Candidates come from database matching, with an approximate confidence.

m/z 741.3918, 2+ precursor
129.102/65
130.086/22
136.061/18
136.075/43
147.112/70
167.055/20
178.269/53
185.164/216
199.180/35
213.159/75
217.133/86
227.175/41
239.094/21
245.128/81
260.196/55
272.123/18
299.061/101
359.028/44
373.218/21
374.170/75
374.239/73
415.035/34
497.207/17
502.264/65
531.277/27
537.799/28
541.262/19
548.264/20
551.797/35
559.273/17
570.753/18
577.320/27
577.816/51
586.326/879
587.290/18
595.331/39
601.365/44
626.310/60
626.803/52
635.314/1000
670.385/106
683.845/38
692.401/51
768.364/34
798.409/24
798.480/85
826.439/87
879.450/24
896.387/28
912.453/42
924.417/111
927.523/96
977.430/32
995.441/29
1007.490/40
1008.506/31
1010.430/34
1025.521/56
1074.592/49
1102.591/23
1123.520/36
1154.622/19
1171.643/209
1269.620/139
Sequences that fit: {"LVPFEKS[Phospho]NINLK": "99%"}
Elemental formula: C65H109N16O21P; Theoretical neutral mass: 1480.7691 Da; Backbone bonds with an ion: 7 of 11; Precursor neutral mass: 1480.769 Da; Order not fixed by the main ion series: L1-V2, P3-E5, N8-I9
Ions assigned: 147.112 y1; 260.196 y2; 374.239 y3; 601.365 y5; 768.364 y6; 1269.620 y10; 635.314 y10++; 213.159 b2; 586.326 b5; 129.102 y1-H2O; 130.086 y1-NH3; 670.385 y6-H3PO4; 798.480 y7-H3PO4; 927.523 y8-H3PO4; 1007.490 y8-H2O; 1074.592 y9-H3PO4; 537.799 y9-H3PO4++; 1171.643 y10-H3PO4; 626.310 y10-H2O++; 626.803 y10-NH3++; 185.164 a2; 692.401 p-H3PO4++; 217.133 int PF-CO; 245.128 int PF; 374.170 int PFE; 502.264 int PFEK; 1008.506 y8-H2O 13C

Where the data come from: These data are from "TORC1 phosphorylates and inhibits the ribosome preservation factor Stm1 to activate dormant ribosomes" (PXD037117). Organisms in this study: Saccharomyces cerevisiae and Homo sapiens. Recorded for this sample: extract: phosphopeptides (Fe(III)-IMAC enrichment). Mass spectrometer used: Orbitrap Fusion Lumos.